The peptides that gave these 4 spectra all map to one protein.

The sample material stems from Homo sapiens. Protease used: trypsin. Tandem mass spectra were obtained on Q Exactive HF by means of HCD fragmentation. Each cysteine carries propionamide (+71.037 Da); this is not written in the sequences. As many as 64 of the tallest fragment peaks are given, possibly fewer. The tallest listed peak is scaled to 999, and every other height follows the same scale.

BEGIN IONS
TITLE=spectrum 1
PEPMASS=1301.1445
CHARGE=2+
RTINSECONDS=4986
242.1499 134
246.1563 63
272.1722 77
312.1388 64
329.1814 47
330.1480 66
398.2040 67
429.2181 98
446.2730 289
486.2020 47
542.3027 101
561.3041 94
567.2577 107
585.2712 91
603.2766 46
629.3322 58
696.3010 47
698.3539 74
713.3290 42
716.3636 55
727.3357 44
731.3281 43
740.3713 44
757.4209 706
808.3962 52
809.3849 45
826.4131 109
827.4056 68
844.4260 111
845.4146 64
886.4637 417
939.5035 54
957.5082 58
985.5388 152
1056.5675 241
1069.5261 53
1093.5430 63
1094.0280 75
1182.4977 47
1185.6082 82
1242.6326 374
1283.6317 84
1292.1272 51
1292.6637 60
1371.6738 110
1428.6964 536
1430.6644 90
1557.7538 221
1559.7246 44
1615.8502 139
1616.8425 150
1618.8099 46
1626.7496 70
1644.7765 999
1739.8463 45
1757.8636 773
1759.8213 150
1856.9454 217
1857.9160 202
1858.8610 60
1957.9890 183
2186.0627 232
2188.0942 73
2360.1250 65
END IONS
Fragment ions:
b2: 242.1499
y2: 246.1563
int(PMT-H2O): 312.1388
b3: 329.1814
int(PMT): 330.1480
b4-H2O: 398.2040
int(PMTV): 429.2181
y4: 446.2730
int(PMTVI): 542.3027
y5: 561.3041
int(PMTVIS): 629.3322
b7-H2O: 727.3357
y7: 757.4209
b8-H2O: 826.4131
b8-NH3: 827.4056
b8: 844.4260
y8: 886.4637
b9-H2O: 939.5035
b9: 957.5082
y9: 985.5388
y10: 1056.5675
y21++: 1093.5430
y11: 1185.6082
y12: 1242.6326
precursor-H2O++: 1292.1272
y13: 1371.6738
y14: 1428.6964
y15: 1557.7538
y16-H2O: 1626.7496
y16: 1644.7765
y17-H2O: 1739.8463
y17: 1757.8636
y18: 1856.9454
y19: 1957.9890
y21: 2186.0627
y23: 2360.1250
Peptide candidates:
* IQSSPMTVISEGEGEAVEPVDSIAR (confident, 99%)

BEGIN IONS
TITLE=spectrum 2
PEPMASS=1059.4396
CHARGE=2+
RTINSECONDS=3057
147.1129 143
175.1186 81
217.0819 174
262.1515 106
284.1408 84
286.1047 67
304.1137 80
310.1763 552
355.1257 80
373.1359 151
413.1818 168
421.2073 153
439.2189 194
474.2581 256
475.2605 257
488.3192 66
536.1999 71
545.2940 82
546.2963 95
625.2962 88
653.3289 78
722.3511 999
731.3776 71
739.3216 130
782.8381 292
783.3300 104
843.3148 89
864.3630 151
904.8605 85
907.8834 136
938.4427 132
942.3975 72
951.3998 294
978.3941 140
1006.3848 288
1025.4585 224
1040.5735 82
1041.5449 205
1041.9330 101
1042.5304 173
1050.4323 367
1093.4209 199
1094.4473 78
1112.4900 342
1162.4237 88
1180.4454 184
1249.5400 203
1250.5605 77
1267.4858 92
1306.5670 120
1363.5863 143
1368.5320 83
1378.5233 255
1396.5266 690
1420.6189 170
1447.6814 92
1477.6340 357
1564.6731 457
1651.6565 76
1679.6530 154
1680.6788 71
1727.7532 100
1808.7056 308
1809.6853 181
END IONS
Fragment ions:
y1: 147.1129
b2: 217.0819
int(PW): 284.1408
b3-H2O: 286.1047
b3: 304.1137
y2: 310.1763
b4-H2O: 373.1359
int(EPW): 413.1818
y3-H2O: 421.2073
y3: 439.2189
b5-H2O: 536.1999
y4: 625.2962
y5: 722.3511
y14++: 739.3216
y15++: 782.8381
y16++: 864.3630
b18++: 904.8605
y17++: 907.8834
y18-H2O++: 942.3975
y18++: 951.3998
a11: 978.3941
b11: 1006.3848
y8: 1025.4585
precursor-H2O++: 1050.4323
b12: 1093.4209
y9: 1112.4900
b13: 1180.4454
y10: 1249.5400
b14: 1267.4858
y11: 1306.5670
y12: 1363.5863
a15: 1368.5320
b15-H2O: 1378.5233
b15: 1396.5266
y13: 1420.6189
y14: 1477.6340
y15: 1564.6731
a17: 1651.6565
b17: 1679.6530
b18: 1808.7056
Peptide candidates:
* SESSYSGGGGHSSSEPWEYK (confident, 99%)

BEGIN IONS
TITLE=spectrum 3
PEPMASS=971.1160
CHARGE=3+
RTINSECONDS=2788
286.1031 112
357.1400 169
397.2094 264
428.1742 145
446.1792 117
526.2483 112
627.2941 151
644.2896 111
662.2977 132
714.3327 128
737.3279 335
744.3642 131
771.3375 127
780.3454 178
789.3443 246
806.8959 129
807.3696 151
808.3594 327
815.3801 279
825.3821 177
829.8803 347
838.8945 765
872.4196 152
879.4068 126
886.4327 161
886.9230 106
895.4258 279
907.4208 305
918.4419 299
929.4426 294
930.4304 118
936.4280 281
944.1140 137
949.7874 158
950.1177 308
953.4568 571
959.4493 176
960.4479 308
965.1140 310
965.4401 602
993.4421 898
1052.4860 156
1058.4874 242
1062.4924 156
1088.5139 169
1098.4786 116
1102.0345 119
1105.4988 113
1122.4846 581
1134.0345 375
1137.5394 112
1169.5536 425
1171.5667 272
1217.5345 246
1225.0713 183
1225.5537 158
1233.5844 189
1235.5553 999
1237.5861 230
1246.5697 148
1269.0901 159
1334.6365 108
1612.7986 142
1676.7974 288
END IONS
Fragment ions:
b3-H2O: 286.1031
b4-H2O: 357.1400
b5-H2O: 428.1742
y6-H2O: 662.2977
y7: 737.3279
y8-CH4SO: 744.3642
b9-H2O: 771.3375
b17-H2O++: 780.3454
b9: 789.3443
y8: 808.3594
b18-H2O++: 829.8803
b18++: 838.8945
y10-CH4SO: 872.4196
y9: 879.4068
b19-H2O++: 886.4327
b19-NH3++: 886.9230
b19++: 895.4258
y19++: 907.4208
y11-CH4SO: 929.4426
y10: 936.4280
precursor-CH4SO+++: 949.7874
precursor-CH4SO+++ iso1: 950.1177
precursor-H2O+++: 965.1140
precursor-NH3+++: 965.4401
y11: 993.4421
b23++: 1052.4860
y12-CH4SO: 1058.4874
b12: 1098.4786
y24-CH4SO++: 1102.0345
y23++: 1105.4988
y12: 1122.4846
y24++: 1134.0345
y25++: 1169.5536
y13-CH4SO: 1171.5667
b13-H2O: 1217.5345
y26-NH3++: 1225.0713
y26++: 1233.5844
b13: 1235.5553
y27++: 1269.0901
y14: 1334.6365
y18-CH4SO: 1612.7986
y18: 1676.7974
Peptide candidates:
* ESSAAQAGSHATHPGTSVLEGGAAGSM[Oxidation]SPSR (confident, 99%)

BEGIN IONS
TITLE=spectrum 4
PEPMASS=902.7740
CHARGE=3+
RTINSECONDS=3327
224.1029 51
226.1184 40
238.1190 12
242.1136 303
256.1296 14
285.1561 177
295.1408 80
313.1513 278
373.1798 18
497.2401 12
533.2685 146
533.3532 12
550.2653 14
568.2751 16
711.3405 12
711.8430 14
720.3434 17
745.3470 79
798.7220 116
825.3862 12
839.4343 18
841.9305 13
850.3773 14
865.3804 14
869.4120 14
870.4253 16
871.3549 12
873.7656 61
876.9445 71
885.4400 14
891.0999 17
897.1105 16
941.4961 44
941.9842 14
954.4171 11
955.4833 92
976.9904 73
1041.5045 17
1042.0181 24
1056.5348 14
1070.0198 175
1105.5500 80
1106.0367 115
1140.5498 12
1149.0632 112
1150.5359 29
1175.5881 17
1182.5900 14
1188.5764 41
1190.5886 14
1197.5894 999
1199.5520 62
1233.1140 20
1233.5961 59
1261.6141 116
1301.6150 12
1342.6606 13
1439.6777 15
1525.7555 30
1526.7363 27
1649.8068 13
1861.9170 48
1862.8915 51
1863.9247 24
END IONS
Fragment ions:
b3-H2O: 224.1029
int(PGA): 226.1184
int(APS-H2O): 238.1190
b3: 242.1136
int(APS): 256.1296
a4: 285.1561
b4-H2O: 295.1408
b4: 313.1513
y7++: 373.1798
b6: 497.2401
y5: 533.2685
b7-H2O: 550.2653
b7: 568.2751
y7: 745.3470
b10: 825.3862
y27+++: 873.7656
y17++: 876.9445
precursor-NH3+++: 897.1105
b11: 954.4171
y9: 955.4833
y19++: 976.9904
y20++: 1041.5045
y10: 1056.5348
y21++: 1070.0198
y22++: 1105.5500
y11-NH3: 1140.5498
y23++: 1149.0632
y24-H2O++: 1188.5764
y24++: 1197.5894
y25++: 1233.1140
y26++: 1261.6141
y27-NH3++: 1301.6150
y15: 1525.7555
y18-H2O: 1863.9247
Peptide candidates:
* SPGAPSAGEAEARPSPSTTPLPDSSPSR (confident, 99%)

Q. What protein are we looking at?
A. NHS-like protein 1 (NHSL1, Q5SYE7).